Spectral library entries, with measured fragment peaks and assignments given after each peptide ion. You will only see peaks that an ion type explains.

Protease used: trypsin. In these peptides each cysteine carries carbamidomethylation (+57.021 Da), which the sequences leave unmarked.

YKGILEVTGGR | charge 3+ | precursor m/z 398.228
84.045 Th, 27 (E-H2O immonium)
84.081 Th, 35 (K-NH3 immonium)
86.097 Th, 82 (L/I immonium)
102.055 Th, 53 (E immonium)
136.076 Th, 36 (Y immonium)
158.092 Th, 8 (y1-NH3)
175.119 Th, 22 (y1)
183.112 Th, 6 (internal VT-H2O)
195.609 Th, 16 (y4 2+)
201.123 Th, 13 (internal VT)
215.113 Th, 6 (y2-NH3)
215.139 Th, 15 (internal LE-CO)
232.139 Th, 7 (y2)
243.133 Th, 8 (internal LE)
284.197 Th, 7 (internal GIL)
289.162 Th, 58 (y3)
292.166 Th, 8 (b2)
349.186 Th, 17 (b3)
390.209 Th, 100 (y4)
413.236 Th, 5 (internal GILE)
434.273 Th, 6 (a4)
462.269 Th, 7 (b4)
489.277 Th, 31 (y5)
575.351 Th, 6 (b5)
600.309 Th, 8 (y6-H2O)
618.323 Th, 9 (y6)
704.393 Th, 18 (b6)
P(correct): 98%

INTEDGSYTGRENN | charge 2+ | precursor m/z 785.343
133.061 Th, 6 (y1)
188.104 Th, 4 (internal NT-CO)
200.139 Th, 13 (a2)
203.104 Th, 16 (internal TE-CO)
211.108 Th, 23 (b2-NH3)
216.097 Th, 27 (internal NT)
228.134 Th, 95 (b2)
231.098 Th, 19 (internal TE)
311.172 Th, 17 (b3-H2O)
328.115 Th, 5 (internal TED-H2O)
329.180 Th, 30 (b3)
346.126 Th, 14 (internal TED)
440.214 Th, 7 (b4-H2O)
441.197 Th, 5 (b4-NH3)
556.232 Th, 6 (b5-NH3)
572.247 Th, 14 (y5-NH3)
589.268 Th, 54 (y5)
662.774 Th, 6 (y12-H2O 2+)
663.274 Th, 7 (y12-NH3 2+)
673.297 Th, 15 (y6-NH3)
690.315 Th, 71 (y6)
710.800 Th, 5 (b13-NH3 2+)
719.795 Th, 6 (y13-H2O 2+)
836.358 Th, 13 (y7-NH3)
853.380 Th, 58 (y7)
923.386 Th, 5 (y8-NH3)
940.412 Th, 33 (y8)
980.408 Th, 29 (y9-NH3)
997.431 Th, 93 (y9)
1095.438 Th, 29 (y10-NH3)
1112.458 Th, 100 (y10)
1223.504 Th, 6 (y11-H2O)
1241.509 Th, 40 (y11)
1325.520 Th, 23 (y12-NH3)
1342.553 Th, 58 (y12)
1439.581 Th, 5 (y13-NH3)
1456.600 Th, 12 (y13)
P(correct): 99%

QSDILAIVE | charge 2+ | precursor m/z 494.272
72.081 Th, 93 (V immonium)
84.045 Th, 7 (E-H2O immonium)
86.097 Th, 100 (L/I immonium)
101.072 Th, 3 (a1)
102.055 Th, 12 (E immonium)
130.050 Th, 14 (y1-H2O)
148.060 Th, 78 (y1)
157.133 Th, 3 (internal LA-CO)
185.128 Th, 5 (internal LA)
185.165 Th, 7 (internal IV-CO)
199.180 Th, 3 (internal IL-CO)
213.160 Th, 6 (internal IV)
216.099 Th, 3 (b2)
227.176 Th, 4 (internal IL)
229.119 Th, 4 (y2-H2O)
247.129 Th, 48 (y2)
298.212 Th, 5 (internal ILA)
313.116 Th, 3 (b3-H2O)
316.150 Th, 8 (internal SDI)
331.124 Th, 8 (b3)
342.203 Th, 2 (y3-H2O)
413.242 Th, 3 (y4-H2O)
426.202 Th, 3 (b4-H2O)
427.180 Th, 6 (b4-NH3)
429.234 Th, 7 (internal SDIL)
444.209 Th, 8 (b4)
539.287 Th, 3 (b5-H2O)
540.267 Th, 7 (b5-NH3)
557.292 Th, 5 (b5)
600.336 Th, 3 (a6)
610.319 Th, 10 (b6-H2O)
628.330 Th, 24 (b6)
723.399 Th, 4 (b7-H2O)
741.413 Th, 5 (b7)
P(correct): 99%

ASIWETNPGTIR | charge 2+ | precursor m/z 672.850
102.055 Th, 10 (E immonium)
159.076 Th, 16 (b2)
159.091 Th, 73 (W immonium)
173.128 Th, 13 (internal SI-CO)
175.119 Th, 28 (y1)
183.112 Th, 6 (internal SI-H2O)
187.144 Th, 8 (internal TI-CO)
201.123 Th, 11 (internal SI)
215.138 Th, 9 (internal TI)
216.099 Th, 8 (internal TN)
244.165 Th, 10 (a3)
254.150 Th, 44 (b3-H2O)
288.202 Th, 6 (y2)
300.170 Th, 16 (internal IW)
316.129 Th, 20 (internal WE)
430.245 Th, 8 (a4)
458.240 Th, 14 (b4)
528.267 Th, 9 (y9-H2O 2+)
528.759 Th, 19 (y9-NH3 2+)
537.271 Th, 11 (y9 2+)
543.325 Th, 78 (y5)
587.280 Th, 8 (b5)
657.369 Th, 33 (y6)
758.416 Th, 96 (y7)
869.446 Th, 11 (y8-H2O)
870.438 Th, 6 (y8-NH3)
887.458 Th, 100 (y8)
1073.537 Th, 89 (y9)
P(correct): 99%

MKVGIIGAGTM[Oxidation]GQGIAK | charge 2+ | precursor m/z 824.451
129.102 Th, 100 (y1-H2O)
130.086 Th, 8 (y1-NH3)
147.112 Th, 21 (y1)
200.138 Th, 5 (y2-H2O)
201.123 Th, 7 (y2-NH3)
218.149 Th, 18 (y2)
260.144 Th, 44 (b2)
270.180 Th, 29 (internal VGI)
388.256 Th, 6 (y4)
398.275 Th, 15 (internal KVGI)
501.322 Th, 7 (a5)
529.317 Th, 28 (b5)
573.334 Th, 8 (y6)
614.406 Th, 8 (a6)
642.401 Th, 25 (b6)
720.380 Th, 5 (y7)
792.454 Th, 42 (prec-CH4SO 2+)
878.448 Th, 23 (y9)
885.474 Th, 6 (y10-CH4SO)
942.500 Th, 32 (y11-CH4SO)
949.477 Th, 8 (y10)
1006.500 Th, 57 (y11)
1055.585 Th, 29 (y12-CH4SO)
1119.578 Th, 57 (y12)
1388.746 Th, 18 (y15)
1430.744 Th, 5 (b15)
P(correct): 99%